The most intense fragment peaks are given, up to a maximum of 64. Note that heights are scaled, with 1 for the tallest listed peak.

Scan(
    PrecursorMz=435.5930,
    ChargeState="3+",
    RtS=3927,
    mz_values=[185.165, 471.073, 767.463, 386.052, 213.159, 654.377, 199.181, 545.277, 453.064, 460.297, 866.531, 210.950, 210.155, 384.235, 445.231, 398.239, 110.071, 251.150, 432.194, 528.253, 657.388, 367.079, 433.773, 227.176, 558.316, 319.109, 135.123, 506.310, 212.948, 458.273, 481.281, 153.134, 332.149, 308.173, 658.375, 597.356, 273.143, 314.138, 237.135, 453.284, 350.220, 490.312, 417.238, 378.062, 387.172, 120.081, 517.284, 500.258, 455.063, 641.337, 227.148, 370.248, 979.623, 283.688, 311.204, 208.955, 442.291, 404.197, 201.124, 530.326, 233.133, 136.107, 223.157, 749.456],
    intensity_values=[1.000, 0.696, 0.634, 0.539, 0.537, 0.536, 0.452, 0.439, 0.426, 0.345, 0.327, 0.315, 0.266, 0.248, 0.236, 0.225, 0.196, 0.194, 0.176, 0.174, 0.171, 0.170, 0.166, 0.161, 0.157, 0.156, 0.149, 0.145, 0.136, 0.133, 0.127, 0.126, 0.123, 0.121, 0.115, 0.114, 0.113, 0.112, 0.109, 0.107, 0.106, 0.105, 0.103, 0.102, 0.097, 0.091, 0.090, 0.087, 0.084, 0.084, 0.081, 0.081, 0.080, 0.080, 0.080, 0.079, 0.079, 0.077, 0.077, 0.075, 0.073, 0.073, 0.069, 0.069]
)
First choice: VHLVGIDIFTGK(+6)
Conf.: 85%
PTMs: a heavy SILAC label on K12; Molecular formula: C55[13C]6H99N15O16; Intensity explained: 12%; Bonds covered: 7 of 11; Observed mass: 1303.757 Da; Order not shown by the fragments: V1-H2, V4-G5, I6-I8
Peak assignments: 210.155 is y2; 110.071 is immonium H; 135.123 is y1-H2O; 506.310 is b5; 458.273 is y4; 153.134 is y1; 237.135 is b2; 350.220 is b3; 120.081 is immonium F; 311.204 is y3; 136.107 is y1-NH3

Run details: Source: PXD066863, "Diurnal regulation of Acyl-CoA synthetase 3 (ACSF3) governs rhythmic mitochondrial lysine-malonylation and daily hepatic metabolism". The origin of the sample is Mus musculus. Protease: trypsin. Mass spectrometer Orbitrap Exploris 480, fragmentation HCD.